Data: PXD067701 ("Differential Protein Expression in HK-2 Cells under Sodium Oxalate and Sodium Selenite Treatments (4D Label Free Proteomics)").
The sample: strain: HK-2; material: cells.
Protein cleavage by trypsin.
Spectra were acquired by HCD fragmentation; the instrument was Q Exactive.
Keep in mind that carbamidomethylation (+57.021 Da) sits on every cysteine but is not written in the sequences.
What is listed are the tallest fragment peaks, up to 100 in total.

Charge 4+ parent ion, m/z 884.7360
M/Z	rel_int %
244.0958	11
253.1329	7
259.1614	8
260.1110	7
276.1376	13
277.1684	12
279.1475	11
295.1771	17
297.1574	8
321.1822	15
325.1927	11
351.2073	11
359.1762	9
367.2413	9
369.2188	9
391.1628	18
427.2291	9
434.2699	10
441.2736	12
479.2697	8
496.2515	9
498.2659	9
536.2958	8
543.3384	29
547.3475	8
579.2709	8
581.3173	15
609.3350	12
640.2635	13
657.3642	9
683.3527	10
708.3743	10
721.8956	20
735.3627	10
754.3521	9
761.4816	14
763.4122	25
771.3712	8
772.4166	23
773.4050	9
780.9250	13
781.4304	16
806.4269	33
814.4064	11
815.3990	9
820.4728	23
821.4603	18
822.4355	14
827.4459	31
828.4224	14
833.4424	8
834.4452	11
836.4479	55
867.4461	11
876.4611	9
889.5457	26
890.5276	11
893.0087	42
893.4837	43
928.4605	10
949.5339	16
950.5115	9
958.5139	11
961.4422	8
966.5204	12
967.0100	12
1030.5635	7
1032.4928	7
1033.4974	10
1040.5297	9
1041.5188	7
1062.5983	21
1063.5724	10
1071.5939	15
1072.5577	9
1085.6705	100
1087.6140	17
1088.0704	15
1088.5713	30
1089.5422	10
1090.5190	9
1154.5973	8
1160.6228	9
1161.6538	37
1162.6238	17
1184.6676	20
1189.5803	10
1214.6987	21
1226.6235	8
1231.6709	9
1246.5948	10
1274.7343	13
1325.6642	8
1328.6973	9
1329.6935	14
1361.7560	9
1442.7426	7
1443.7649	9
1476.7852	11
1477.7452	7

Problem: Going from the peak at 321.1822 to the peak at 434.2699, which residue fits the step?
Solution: Taking the difference yields 113.0877, in agreement with leucine or isoleucine (L/I), residue mass 113.0841.

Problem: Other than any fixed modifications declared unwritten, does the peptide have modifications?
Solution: No, there is none to report.

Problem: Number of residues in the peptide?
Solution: 31 residues.

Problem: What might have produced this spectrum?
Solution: AISLEHAVHIIEETQLFQDFEPVQTLLLSSK [99%]

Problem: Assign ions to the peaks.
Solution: 321.18 [y(3)]; 367.24 [b(4)-H2O]; 391.16 [int(FQD)]; 434.27 [y(4)]; 536.30 [b(10)++]; 543.34 [y(10)++]; 547.35 [y(5)]; 657.36 [b(12)++]; 721.90 [b(13)++]; 761.48 [y(7)]; 763.41 [b(14)-H2O++]; 772.42 [b(14)++]; 821.46 [b(8)]; 827.45 [b(15)-H2O++]; 836.45 [b(15)++]; 867.45 [y(15)-H2O++]; 876.46 [y(15)++]; 889.55 [y(8)]; 958.51 [b(9)]; 966.52 [b(17)++]; 1030.56 [b(18)++]; 1071.59 [b(10)]; 1072.56 [b(28)+++]; 1085.67 [y(10)]; 1088.07 [b(19)++]; 1088.57 [b(19)++ iso1]; 1184.67 [b(11)]; 1214.70 [y(11)]; 1361.76 [y(12)]; 1442.74 [b(13)]; 1476.79 [y(13)]

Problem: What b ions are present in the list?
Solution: b8, b9, b10, b11, b12, b13, b14, b15, b17, b18, b19 and b28.

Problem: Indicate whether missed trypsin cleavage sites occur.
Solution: There are none.